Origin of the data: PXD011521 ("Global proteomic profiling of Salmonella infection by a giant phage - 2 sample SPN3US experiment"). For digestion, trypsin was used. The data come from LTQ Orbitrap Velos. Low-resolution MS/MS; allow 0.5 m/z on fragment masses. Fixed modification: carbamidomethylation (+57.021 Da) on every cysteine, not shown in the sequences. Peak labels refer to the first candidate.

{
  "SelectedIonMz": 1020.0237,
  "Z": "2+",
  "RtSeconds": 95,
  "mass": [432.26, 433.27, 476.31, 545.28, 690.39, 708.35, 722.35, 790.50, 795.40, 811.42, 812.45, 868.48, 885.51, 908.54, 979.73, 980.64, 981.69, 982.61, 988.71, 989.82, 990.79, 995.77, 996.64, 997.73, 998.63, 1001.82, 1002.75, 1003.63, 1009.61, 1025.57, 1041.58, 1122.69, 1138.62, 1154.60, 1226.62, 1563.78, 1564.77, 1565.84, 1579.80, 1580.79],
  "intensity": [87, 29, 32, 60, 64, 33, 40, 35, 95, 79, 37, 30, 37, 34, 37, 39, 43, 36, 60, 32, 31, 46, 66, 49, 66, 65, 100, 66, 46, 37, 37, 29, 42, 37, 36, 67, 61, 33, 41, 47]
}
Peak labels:
y4 432.26
y5 +L 545.28
y6 +Y 708.35
y7 +S 795.40
y8 +L 908.54
y9 +T 1009.61
y10 +L 1122.69
y15 1563.78
b4 476.31
b12-18 1226.62
y4 13C 433.27
y15 13C 1564.77
Possible peptides: {"TM[+15.9949]LNP[+15.9949]GSALLTLSYLGAER": 0.30}